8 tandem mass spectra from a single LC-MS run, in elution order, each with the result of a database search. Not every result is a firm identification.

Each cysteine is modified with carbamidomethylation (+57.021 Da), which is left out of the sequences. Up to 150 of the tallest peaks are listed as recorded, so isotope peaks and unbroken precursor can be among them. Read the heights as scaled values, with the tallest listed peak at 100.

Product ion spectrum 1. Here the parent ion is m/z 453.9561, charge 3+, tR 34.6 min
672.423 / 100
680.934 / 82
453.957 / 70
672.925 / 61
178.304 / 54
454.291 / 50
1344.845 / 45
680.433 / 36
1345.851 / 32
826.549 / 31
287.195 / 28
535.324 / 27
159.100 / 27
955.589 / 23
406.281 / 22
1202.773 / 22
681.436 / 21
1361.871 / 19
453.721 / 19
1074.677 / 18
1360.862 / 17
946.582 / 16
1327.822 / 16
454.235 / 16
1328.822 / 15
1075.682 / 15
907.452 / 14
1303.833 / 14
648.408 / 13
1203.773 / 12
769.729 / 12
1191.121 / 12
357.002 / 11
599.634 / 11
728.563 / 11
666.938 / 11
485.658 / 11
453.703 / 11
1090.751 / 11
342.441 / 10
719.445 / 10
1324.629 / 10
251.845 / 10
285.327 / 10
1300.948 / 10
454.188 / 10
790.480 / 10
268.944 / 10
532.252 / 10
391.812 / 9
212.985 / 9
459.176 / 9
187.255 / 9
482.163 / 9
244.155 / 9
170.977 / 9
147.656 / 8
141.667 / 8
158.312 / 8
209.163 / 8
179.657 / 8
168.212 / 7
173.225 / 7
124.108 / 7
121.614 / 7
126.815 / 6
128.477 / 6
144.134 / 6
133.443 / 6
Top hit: unknown
Measured neutral mass: 1358.846 Da

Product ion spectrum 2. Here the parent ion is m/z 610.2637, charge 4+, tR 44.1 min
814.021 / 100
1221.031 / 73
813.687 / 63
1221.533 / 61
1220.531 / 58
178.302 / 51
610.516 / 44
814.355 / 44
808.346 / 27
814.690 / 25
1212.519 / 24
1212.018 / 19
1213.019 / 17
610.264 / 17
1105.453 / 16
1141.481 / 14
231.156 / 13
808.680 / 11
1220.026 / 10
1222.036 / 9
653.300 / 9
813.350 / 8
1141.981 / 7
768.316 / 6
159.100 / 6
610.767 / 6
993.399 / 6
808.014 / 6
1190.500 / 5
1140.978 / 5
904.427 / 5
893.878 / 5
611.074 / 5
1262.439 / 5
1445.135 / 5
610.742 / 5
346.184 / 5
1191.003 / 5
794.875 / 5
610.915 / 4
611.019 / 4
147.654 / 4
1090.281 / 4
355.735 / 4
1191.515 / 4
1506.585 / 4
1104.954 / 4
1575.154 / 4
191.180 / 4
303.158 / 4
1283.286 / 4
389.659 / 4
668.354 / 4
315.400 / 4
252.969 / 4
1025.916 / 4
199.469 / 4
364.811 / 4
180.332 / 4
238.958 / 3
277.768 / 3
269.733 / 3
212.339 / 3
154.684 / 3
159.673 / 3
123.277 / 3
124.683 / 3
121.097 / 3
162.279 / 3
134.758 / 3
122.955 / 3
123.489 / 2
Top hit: not identified
Measured neutral mass: 2437.026 Da

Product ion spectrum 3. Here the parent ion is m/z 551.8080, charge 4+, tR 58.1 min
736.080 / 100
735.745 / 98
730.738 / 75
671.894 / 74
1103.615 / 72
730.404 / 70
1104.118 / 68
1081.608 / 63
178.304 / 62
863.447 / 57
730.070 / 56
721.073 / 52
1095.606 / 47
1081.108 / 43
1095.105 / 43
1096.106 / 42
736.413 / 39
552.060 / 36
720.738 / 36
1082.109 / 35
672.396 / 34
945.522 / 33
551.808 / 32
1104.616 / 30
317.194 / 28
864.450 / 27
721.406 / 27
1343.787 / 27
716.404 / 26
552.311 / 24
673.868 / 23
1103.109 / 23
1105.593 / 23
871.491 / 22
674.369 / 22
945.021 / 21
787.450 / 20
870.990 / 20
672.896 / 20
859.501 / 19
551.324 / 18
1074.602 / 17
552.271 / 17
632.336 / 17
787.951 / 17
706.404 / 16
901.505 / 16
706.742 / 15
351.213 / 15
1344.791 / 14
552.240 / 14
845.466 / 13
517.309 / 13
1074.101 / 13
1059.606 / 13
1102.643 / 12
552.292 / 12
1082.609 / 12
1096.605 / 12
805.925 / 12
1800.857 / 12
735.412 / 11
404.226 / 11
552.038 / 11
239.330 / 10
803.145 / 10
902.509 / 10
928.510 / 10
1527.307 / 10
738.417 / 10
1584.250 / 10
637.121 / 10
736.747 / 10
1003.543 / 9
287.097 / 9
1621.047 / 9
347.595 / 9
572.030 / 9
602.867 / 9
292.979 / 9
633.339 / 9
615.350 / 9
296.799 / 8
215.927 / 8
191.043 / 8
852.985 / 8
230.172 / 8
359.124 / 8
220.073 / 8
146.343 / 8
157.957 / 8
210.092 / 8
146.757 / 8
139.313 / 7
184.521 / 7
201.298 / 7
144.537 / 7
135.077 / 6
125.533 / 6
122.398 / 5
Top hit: none found
Measured neutral mass: 2203.203 Da

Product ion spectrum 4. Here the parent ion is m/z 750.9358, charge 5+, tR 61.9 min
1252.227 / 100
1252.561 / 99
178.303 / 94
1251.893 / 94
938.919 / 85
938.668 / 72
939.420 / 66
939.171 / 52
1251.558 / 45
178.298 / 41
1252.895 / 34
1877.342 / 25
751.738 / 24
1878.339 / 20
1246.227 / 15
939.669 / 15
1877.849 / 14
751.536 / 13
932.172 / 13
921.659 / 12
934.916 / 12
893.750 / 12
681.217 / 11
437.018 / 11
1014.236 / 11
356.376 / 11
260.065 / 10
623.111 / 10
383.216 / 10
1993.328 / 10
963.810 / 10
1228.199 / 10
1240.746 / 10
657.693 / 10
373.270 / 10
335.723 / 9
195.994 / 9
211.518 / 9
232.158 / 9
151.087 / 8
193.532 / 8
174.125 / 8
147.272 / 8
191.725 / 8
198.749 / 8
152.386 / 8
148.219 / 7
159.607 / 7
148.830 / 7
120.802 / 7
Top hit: no peptide assigned
Measured neutral mass: 3749.643 Da

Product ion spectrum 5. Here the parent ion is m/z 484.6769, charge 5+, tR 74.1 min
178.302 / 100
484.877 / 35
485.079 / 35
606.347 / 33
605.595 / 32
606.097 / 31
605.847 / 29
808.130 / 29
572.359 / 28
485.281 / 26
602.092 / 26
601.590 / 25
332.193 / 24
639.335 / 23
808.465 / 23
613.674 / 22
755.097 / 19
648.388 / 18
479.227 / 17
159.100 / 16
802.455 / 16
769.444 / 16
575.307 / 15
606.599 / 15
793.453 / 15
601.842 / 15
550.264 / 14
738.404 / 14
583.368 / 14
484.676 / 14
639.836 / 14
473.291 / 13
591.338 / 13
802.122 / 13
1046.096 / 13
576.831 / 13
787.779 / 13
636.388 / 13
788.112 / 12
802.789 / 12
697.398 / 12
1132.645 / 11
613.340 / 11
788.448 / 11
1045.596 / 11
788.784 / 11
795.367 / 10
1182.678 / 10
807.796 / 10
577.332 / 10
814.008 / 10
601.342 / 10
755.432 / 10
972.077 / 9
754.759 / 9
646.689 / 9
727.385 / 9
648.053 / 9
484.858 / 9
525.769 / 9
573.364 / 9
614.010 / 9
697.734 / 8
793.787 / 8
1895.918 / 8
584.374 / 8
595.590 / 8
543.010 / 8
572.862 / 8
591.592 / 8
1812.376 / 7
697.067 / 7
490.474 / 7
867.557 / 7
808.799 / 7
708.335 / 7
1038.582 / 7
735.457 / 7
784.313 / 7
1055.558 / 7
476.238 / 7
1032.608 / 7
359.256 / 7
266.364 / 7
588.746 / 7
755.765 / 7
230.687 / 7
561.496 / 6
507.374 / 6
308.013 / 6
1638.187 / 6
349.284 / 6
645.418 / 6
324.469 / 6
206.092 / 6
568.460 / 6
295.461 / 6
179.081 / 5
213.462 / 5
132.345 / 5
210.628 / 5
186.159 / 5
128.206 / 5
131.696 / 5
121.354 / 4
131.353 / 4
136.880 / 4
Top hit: unidentified
Measured neutral mass: 2418.348 Da

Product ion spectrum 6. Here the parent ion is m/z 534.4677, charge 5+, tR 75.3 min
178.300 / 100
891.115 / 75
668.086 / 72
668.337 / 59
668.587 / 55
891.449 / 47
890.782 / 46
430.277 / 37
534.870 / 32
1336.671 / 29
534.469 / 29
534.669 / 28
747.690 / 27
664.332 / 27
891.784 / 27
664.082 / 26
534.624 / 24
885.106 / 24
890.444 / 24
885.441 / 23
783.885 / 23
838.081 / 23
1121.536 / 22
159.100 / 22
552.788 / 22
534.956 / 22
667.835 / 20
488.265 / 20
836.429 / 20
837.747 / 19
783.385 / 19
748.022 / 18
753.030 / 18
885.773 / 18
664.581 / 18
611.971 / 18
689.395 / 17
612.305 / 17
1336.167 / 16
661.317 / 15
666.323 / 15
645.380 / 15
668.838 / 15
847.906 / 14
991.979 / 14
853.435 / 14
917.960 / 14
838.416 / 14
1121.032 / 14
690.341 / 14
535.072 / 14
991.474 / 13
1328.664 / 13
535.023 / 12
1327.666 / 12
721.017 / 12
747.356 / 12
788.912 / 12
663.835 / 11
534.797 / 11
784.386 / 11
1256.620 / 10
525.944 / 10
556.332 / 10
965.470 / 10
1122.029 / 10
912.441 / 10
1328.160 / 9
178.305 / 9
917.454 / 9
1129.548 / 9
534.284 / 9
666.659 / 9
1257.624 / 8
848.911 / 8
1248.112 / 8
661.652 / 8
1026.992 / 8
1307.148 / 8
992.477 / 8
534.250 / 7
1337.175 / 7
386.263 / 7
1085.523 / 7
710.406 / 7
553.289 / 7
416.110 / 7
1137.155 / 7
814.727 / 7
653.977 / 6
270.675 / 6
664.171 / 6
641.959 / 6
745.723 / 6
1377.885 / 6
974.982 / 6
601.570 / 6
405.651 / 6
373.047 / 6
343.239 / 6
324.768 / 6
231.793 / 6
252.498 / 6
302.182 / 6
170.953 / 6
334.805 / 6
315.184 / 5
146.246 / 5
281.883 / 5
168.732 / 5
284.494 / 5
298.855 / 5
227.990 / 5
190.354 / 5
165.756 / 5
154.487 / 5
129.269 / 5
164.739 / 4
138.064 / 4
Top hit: AAAAKSTAM(+15.99)EETAIWEQHTVTLHR
Probability: 90%
Lower-ranked matches: none
Elemental formula: C114H182N34O38S
Precursor mass error: -2.0 ppm
Protein's organism: Homo sapiens
Measured neutral mass: 2667.302 Da
Assignments: z1 at 159.100, c4 at 302.182, c5 at 430.277, z8++ at 488.265, z13+++ at 525.944, precursor^5 at 534.469, precursor^5 13C at 534.669, precursor^5 13C2 at 534.870, precursor^5 13C3 at 535.072, z9++ at 552.788, z9++ 13C at 553.289, z15+++ at 611.971, z15+++ 13C at 612.305, precursor++++ at 667.835, c8 at 689.395, c14++ at 690.341, z6 at 710.406, z19+++ at 747.356, z19+++ 13C at 747.690, z19+++ 13C2 at 748.022, c15++ at 783.385, c15++ 13C at 783.885, c15++ 13C2 at 784.386, c9 at 836.429, c23+++ at 837.747, c23+++ 13C at 838.081, c23+++ 13C2 at 838.416, c16++ at 847.906, z15++ at 917.454, z15++ 13C at 917.960, c10 at 965.470

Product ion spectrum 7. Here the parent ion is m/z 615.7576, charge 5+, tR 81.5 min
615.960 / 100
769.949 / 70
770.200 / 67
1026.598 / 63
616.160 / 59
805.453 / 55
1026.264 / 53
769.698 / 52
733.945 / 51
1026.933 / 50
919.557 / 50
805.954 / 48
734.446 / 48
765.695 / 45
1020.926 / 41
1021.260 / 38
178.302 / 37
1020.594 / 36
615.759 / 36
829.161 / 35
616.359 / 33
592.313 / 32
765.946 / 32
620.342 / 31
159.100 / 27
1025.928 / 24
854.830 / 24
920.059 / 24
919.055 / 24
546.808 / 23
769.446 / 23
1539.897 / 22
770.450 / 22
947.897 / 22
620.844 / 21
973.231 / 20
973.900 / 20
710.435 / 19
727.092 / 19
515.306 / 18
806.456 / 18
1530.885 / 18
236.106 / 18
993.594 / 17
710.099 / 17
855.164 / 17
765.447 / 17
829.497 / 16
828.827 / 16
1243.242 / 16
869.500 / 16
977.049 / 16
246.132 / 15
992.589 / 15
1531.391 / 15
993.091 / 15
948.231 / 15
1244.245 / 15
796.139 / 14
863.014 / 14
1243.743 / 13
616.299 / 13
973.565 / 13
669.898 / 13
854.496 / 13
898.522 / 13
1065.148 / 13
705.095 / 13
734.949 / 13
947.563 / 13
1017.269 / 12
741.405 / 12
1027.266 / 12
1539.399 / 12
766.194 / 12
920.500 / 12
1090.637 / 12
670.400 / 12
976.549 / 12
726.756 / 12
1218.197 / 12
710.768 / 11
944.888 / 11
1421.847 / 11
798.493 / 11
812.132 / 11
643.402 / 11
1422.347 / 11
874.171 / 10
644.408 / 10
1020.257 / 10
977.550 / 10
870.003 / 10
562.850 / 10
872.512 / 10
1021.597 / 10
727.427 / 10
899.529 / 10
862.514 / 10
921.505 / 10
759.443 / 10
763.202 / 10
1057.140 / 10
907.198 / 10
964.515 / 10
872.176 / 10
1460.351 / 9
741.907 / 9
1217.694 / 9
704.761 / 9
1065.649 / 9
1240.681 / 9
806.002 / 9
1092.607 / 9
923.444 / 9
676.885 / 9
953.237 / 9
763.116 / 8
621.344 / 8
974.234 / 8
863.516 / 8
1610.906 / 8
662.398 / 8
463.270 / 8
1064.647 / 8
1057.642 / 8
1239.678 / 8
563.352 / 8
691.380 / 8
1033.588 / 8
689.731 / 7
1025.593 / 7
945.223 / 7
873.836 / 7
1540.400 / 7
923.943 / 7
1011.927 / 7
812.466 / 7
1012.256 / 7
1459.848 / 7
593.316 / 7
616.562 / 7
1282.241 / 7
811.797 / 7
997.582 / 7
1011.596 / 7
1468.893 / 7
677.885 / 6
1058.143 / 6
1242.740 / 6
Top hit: no peptide assigned
Measured neutral mass: 3073.752 Da

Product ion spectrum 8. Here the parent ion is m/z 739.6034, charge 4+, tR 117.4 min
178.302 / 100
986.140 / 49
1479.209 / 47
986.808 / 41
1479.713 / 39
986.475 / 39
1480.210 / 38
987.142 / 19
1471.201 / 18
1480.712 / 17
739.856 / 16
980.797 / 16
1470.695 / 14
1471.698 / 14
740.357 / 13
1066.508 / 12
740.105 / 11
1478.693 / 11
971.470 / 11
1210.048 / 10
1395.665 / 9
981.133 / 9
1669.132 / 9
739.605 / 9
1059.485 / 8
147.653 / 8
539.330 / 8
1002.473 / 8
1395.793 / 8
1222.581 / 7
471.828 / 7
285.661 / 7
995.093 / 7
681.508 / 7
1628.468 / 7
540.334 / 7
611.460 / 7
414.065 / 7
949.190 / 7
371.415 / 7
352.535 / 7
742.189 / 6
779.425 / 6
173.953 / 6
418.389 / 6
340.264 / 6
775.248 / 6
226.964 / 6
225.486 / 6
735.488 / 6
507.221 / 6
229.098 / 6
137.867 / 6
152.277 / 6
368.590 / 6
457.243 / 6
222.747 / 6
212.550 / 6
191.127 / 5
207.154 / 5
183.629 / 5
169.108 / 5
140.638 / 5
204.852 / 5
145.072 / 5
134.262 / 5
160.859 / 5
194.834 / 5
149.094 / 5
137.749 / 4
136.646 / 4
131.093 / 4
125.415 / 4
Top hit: unknown
Measured neutral mass: 2954.384 Da

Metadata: Biological source: Homo sapiens. The study develops sample preparation that preserves labile ester-linked modifications to detect aspartate/glutamate mono-ADP-ribosylation by PARP1 and its removal by PARG. These runs are mono-ADP-ribose peptide enrichments (AbD43647 antibody) from H2O2-treated HPF1 knockout U2OS cells, prepared as whole cell lysate or nuclear soluble fraction and acquired with HCD- or ETD-based methods. HPF1KO U2OS cells, 2 mM H2O2 10 min; whole cell or nuclear soluble lysate; acidic Arg-C Ultra digestion (pH 5, 3 h); anti-mono-ADPr peptide IP; Orbitrap Fusion Lumos with FAIMS, adenine-ion-triggered HCD or ETD fragmentation. Proteolysis: trypsin. Instrument = Orbitrap Fusion Lumos; fragmentation = ETD.